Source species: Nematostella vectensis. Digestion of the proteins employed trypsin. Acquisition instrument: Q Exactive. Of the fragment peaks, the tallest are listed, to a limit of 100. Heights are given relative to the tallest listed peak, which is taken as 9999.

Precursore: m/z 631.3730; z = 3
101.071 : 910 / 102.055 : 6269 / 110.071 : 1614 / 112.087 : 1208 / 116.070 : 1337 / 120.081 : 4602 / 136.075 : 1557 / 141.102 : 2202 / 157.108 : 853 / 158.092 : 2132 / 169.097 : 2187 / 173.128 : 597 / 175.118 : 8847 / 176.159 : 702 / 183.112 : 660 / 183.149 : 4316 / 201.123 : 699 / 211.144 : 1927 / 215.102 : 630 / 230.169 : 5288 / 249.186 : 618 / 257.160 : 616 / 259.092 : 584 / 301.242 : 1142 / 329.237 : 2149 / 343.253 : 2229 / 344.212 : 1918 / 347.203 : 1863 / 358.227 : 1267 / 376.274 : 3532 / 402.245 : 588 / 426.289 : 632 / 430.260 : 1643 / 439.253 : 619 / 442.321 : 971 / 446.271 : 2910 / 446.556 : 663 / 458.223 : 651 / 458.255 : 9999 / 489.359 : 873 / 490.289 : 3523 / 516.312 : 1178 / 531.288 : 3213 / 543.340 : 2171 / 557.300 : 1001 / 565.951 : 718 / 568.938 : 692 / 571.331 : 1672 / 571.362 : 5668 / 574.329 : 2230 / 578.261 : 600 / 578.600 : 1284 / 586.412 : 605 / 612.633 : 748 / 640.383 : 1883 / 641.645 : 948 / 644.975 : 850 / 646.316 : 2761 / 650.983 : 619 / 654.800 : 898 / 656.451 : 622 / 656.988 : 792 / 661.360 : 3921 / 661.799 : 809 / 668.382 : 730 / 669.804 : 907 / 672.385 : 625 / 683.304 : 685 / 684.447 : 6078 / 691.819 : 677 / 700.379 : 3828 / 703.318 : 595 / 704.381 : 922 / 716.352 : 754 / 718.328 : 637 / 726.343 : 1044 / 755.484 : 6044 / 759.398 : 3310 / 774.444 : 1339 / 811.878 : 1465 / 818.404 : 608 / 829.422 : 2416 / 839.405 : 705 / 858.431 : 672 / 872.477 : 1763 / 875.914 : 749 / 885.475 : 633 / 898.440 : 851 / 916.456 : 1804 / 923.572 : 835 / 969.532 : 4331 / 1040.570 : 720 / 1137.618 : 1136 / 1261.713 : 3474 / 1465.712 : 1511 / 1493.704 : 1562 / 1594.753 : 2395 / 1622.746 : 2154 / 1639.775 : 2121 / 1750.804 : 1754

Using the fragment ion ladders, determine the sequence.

The uncharged mass of the precursor at m/z 631.3730 (3+) is 1891.097 Da.

In the y series, reading runs from the C-terminus and begins at water plus a proton (19.018):
y1 175.118: +156.100 = R
y3 402.245: +227.127 = a mass that would fit A + R, or L/I + N, or Q + V
y4 531.288: +129.043 = E
y5 646.316: +115.028 = D
y6 759.398: +113.082 = L/I
y7 872.477: +113.079 = L/I
y8 969.532: +97.055 = P
y9 1040.570: +71.038 = A
y10 1137.618: +97.048 = P
Difference between MH+ and the last y ion: 754.49 = unidentified residues

b ladder from the N-terminus, baseline proton = 1.007:
b1 329.237: +328.230 = V with the terminal +229.16
b2 442.321: +113.084 = L/I
b3 571.362: +129.041 = E
b4 684.447: +113.085 = L/I
b5 755.484: +71.037 = A
b7 923.572: +168.088 = a mass that would fit A + P

From these steps alone: [TMT6plex]-VLELAPAPLLDE(227.127 Da)R. Each L may be isoleucine.

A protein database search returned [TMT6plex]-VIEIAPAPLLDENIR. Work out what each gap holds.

227.127 Da is NI, whose residues add up to 227.127.
The peptide's calculated mass is 1891.098 Da.

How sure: 0.99
Labelled peaks: E immonium 102.055 | R-NH3 immonium 112.087 | y1-H2O 157.108 | y1-NH3 158.092 | y1 175.118 | cleaved tag 230.169 | a1 301.242 | b1 329.237 | y3 402.245 | int PLLD 439.253 | b2 442.321 | y4 531.288 | b3 571.362 | y5 646.316 | a4 656.451 | b4 684.447 | b5 755.484 | y6 759.398 | y7 872.477 | b7 923.572 | y8 969.532 | y9 1040.570 | y10 1137.618